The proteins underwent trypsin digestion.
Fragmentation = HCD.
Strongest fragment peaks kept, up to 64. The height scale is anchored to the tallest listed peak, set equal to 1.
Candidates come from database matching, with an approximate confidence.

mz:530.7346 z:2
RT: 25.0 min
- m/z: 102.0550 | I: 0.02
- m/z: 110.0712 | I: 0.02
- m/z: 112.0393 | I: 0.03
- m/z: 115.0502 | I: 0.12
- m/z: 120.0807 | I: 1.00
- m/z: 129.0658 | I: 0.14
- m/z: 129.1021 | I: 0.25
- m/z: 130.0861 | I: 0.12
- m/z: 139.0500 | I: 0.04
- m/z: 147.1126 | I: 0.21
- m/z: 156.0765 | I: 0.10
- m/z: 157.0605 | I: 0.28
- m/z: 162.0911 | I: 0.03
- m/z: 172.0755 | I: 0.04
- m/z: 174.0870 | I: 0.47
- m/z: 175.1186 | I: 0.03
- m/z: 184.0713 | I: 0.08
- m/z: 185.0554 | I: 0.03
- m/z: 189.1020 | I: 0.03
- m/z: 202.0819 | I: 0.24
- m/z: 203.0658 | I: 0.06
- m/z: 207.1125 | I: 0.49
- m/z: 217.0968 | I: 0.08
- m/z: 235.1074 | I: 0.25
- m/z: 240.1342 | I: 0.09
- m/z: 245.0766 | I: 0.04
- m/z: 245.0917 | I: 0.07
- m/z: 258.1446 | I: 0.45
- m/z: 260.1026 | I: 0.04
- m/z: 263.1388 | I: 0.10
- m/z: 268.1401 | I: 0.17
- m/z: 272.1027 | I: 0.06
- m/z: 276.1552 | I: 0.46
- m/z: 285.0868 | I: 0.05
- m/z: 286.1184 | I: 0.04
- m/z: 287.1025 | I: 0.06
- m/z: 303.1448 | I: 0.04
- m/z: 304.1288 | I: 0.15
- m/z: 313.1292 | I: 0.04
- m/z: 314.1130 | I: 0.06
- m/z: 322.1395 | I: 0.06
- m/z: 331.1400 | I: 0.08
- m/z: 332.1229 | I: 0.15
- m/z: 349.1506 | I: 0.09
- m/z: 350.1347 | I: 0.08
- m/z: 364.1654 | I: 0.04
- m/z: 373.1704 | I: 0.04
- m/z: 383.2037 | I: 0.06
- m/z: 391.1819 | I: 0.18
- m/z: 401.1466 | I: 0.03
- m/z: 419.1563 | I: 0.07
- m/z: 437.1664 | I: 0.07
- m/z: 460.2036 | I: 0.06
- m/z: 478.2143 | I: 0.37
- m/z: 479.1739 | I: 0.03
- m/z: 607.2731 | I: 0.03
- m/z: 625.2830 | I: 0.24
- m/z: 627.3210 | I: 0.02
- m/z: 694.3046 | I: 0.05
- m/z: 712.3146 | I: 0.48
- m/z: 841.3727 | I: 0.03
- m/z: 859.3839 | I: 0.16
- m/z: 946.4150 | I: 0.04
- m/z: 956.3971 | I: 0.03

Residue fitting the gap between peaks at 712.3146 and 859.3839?
The distance between the peaks is 147.0693, which fits the residue mass of phenylalanine (F), 147.0684.

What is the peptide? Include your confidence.
NSFSFSDEK
Confidence in the match: very high, 99%
Other candidates: nothing close

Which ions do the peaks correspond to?
120.0807 -> immonium F, 207.1125 -> SF-CO internal, 712.3146 -> y6, 174.0870 -> a2, 276.1552 -> y2, 258.1446 -> y2-H2O, 478.2143 -> y4, 235.1074 -> SF internal, 129.1021 -> y1-H2O, 202.0819 -> b2, 625.2830 -> y5, 147.1126 -> y1, 391.1819 -> y3, 859.3839 -> y7, 304.1288 -> SFS-H2O internal, 332.1229 -> b3-NH3, 130.0861 -> y1-NH3, 349.1506 -> b3, 331.1400 -> b3-H2O, 184.0713 -> b2-H2O, 350.1347 -> FSD internal, 217.0968 -> SF-H2O internal, 419.1563 -> b4-NH3, 437.1664 -> SFSD internal, 460.2036 -> y4-H2O, 203.0658 -> SD internal, 322.1395 -> SFS internal, 694.3046 -> y6-H2O, 946.4150 -> y8, 245.0766 -> DE internal, 373.1704 -> y3-H2O, 185.0554 -> b2-NH3, 607.2731 -> y5-H2O, 841.3727 -> y7-H2O, 479.1739 -> FSDE internal, 102.0550 -> immonium E

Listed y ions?
y1, y2, y3, y4, y5, y6, y7 and y8.

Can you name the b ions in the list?
b2 and b3.

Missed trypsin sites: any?
None.